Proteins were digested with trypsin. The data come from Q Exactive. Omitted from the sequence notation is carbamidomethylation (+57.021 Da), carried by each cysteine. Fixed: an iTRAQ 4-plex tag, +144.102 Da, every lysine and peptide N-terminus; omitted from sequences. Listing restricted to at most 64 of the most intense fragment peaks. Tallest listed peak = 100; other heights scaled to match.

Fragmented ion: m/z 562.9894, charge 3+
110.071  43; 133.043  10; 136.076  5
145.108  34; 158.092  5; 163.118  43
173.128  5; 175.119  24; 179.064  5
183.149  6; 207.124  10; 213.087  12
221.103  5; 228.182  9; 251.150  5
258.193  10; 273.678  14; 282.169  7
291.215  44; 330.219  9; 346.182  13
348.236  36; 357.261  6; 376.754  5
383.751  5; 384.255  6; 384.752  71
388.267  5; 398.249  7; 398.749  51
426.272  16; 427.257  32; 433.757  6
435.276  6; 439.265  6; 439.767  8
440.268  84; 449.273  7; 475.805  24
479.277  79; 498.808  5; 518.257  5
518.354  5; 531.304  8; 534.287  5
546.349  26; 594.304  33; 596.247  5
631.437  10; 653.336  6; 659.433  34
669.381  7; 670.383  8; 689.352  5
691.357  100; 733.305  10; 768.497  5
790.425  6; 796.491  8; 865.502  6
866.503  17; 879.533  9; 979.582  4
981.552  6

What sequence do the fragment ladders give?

The precursor ion at m/z 562.9894 carries charge 3+, so its neutral mass is 1685.946 Da.

y ladder, read from the C-terminal end, beginning with water plus a proton (19.018):
y1 291.215: +272.197 = K(+144.10)
y2 348.236: +57.021 = G
y3 479.277: +131.041 = M
y4 594.304: +115.027 = D
y5 691.357: +97.053 = P
y6 790.425: +99.068 = V
The last y ion falls 896.53 short of MH+, which corresponds to an unread stretch

The b ions, taken from the N-terminus, build up from a proton (1.007):
b2 546.349: +545.342 = a gap that may be E + K(+144.10), after taking off the terminal +144.10 (this step gives no order)
b3 659.433: +113.084 = L/I
b4 796.491: +137.058 = H

Given the precursor mass, the b ion at 796.491 and the y ion at 790.425 break bonds that are 101.04 apart: T

So far the sequence reads {545.342}LHTVPDMGK, with masses in place of the unread parts. I and L are not distinguished.

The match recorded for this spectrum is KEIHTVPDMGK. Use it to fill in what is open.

545.342 = [iTRAQ4plex]-K[iTRAQ4plex]E (calculated 545.342)
The whole peptide comes to 1685.950 Da, against 1685.946 measured.

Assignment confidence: almost certain, 99%
Peak annotations: 110.071 = Imm-H; 145.108 = intact tag; 213.087 = internal-PD; 251.150 = internal-IH; 273.678 = b2++; 291.215 = y1; 330.219 = b3++; 346.182 = y5++; 348.236 = y2; 398.749 = b4++; 440.268 = b5-H2O++; 449.273 = b5++; 479.277 = y3; 498.808 = b6++; 518.354 = a2; 546.349 = b2; 594.304 = y4; 631.437 = a3; 659.433 = b3; 691.357 = y5; 768.497 = a4; 790.425 = y6; 796.491 = b4; 879.533 = b5-H2O; 979.582 = b6-NH3